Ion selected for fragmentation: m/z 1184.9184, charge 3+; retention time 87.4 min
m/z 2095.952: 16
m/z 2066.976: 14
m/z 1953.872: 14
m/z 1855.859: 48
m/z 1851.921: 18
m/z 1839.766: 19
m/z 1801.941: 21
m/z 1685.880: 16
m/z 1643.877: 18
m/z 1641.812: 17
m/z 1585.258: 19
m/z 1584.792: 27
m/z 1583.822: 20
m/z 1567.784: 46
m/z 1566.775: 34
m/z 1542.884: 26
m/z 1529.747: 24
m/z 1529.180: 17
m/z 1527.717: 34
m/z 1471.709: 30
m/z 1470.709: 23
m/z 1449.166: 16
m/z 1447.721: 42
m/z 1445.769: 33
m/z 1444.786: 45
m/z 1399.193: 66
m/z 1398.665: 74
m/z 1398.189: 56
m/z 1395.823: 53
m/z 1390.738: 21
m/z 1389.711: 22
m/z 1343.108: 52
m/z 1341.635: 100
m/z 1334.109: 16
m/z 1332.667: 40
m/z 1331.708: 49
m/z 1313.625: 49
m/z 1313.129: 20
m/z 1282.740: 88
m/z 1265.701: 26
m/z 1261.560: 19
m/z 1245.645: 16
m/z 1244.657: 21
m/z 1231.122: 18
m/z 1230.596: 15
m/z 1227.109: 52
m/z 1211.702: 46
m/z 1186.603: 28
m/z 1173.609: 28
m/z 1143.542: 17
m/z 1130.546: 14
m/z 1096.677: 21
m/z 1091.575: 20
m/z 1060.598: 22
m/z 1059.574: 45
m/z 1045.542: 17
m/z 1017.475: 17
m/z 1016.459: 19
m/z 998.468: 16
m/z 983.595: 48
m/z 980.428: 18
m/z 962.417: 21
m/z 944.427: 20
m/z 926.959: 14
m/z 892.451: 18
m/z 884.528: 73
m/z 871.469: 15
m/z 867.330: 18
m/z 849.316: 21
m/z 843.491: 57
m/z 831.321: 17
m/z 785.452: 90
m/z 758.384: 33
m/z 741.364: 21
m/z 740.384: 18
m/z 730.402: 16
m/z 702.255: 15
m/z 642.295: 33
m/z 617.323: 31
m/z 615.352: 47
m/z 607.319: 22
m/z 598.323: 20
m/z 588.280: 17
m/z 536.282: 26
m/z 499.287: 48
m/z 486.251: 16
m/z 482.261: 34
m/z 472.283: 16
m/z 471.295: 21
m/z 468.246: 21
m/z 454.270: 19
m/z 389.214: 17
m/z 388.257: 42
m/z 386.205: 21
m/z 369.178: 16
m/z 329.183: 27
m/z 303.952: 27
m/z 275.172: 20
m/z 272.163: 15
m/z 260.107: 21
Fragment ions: y2 +QK at 275.172, y3 +L at 388.257, y5 +ND at 617.323, y6 +L at 730.402, y7 +L at 843.491, y9 +SD at 1045.542, y12 +SEW at 1447.721, y15 +TFR at 1851.921, y22++ at 1227.109, y24++ +GD at 1313.129, y25++ +G at 1341.635, y26++ +I at 1398.189, y28++ +C(cam)V at 1527.717, b3 +GIT at 272.163, b4 +N at 386.205, b5 +L at 499.287, b7 +C(cam)V at 758.384, b8 +I at 871.469, y4-NH3 at 486.251, y10-H2O++ at 607.319, b4-NH3 at 369.178, b5-NH3 at 482.261, b6-NH3 at 642.295, b7-H2O at 740.384, b7-NH3 at 741.364, a5 at 471.295, ITN internal at 329.183, y24++ M+1 at 1313.625
Peptide call: GITNLC(cam)VIGGDGSLTGADTFRSEWSDLLNDLQK
Probability: 0.90
Modifications: carbamidomethylation on C6
Molecular formula: C152H242N42O54S
Theoretical neutral mass: 3551.7202 Da
Matched intensity: 31%
Bond coverage: 15 of 32
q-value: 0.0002
Organism: Mus musculus
Measured neutral mass: 3551.733 Da
Order not fixed by the main ion series: G1-T3, C6-V7, G10-D11, G12-D18, T19-R21, S22-W24, S25-D26, N29-D30, Q32-K33

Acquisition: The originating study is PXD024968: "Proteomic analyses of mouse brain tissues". Material from Mus musculus was analysed. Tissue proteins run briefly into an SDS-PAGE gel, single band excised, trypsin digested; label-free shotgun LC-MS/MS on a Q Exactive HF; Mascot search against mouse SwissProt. The proteins were cleaved with trypsin. MS instrument: Q Exactive HF | fragmentation: HCD.